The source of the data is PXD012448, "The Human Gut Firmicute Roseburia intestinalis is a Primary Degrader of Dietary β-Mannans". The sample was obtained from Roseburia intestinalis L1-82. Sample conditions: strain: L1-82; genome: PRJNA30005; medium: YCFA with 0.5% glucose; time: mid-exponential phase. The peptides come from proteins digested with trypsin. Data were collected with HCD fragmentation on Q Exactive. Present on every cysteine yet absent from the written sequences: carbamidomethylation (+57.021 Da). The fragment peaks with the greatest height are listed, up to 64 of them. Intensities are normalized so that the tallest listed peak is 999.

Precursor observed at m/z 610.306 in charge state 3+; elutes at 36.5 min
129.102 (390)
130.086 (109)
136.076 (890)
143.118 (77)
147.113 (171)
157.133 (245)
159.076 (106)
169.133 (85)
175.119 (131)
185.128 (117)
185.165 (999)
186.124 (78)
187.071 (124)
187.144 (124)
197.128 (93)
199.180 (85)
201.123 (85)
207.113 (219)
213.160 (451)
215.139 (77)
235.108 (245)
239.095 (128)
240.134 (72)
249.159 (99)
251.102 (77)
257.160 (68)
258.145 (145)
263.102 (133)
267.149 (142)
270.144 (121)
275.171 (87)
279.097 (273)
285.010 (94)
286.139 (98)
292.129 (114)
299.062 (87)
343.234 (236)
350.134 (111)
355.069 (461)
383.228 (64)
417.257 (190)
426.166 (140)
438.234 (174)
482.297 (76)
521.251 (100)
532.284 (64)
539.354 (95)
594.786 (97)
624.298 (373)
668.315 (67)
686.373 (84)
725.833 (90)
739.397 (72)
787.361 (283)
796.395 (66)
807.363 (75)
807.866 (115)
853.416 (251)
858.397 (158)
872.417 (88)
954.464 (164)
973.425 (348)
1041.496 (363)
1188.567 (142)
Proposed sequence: IVTSVADAVDAYGEYQK, very high, 99%
Calculated mass: 1827.8891 Da | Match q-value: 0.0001 | Neutral mass: 1827.896 Da
Ions assigned: y1-H2O 129.102, y1-NH3 130.086, immonium Y 136.076, y1 147.113, int. AD-CO 159.076, a2 185.165, int. AD 187.071, int. VT 201.123, int. AY-CO 207.113, b2 213.160, int. AY 235.108, y2-H2O 257.160, y2-NH3 258.145, y2 275.171, int. VAD 286.139, int. YQ 292.129, int. DAY 350.134, b4-H2O 383.228, y3 438.234, b5-H2O 482.297, y5 624.298, b7 686.373, b8-H2O 739.397, y6 787.361, y7 858.397, y8 973.425